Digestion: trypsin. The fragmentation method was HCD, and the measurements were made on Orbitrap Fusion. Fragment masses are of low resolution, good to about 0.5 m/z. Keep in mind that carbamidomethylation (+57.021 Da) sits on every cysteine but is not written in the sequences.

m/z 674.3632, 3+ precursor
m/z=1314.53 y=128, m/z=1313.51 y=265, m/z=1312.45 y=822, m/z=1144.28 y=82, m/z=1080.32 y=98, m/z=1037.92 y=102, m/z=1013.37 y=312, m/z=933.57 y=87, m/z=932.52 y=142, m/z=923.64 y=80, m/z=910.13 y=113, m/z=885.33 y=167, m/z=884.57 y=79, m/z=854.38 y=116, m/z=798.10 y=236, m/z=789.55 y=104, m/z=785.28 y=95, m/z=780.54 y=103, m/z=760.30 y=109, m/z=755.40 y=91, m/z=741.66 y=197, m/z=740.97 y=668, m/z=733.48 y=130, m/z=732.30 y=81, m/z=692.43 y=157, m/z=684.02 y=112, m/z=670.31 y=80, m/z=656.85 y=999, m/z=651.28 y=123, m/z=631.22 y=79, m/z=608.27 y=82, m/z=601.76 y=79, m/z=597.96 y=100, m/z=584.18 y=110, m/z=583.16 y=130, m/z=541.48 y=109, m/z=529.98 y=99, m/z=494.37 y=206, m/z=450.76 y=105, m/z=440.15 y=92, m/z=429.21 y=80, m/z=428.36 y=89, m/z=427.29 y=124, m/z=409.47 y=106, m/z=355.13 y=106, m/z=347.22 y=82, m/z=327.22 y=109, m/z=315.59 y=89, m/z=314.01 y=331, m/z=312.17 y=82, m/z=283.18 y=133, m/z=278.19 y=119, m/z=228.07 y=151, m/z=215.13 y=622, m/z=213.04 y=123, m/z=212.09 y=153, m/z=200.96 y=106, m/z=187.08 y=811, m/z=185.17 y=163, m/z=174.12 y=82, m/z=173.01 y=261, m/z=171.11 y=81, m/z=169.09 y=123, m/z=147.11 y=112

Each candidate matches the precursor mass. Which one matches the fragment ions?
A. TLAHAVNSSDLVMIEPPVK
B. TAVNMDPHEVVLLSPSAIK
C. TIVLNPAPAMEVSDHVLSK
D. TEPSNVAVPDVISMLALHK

C, which is TIVLNPAPAMEVSDHVLSK. The number of matched b and y ions is 7 for A, 2 for B, 19 for C and 2 for D.

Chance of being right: 99%
Identified fragments:
187.08	a2
215.13	b2
314.01	b3
347.22	y3
494.37	y14+++
583.16	y5
608.27	y11++
656.85	y12++
692.43	y13++
740.97	y14++
785.28	y7
854.38	y16++
884.57	y8
885.33	b17-H2O++
1013.37	y9
1144.28	y10
1312.45	y12
1313.51	y12 isotope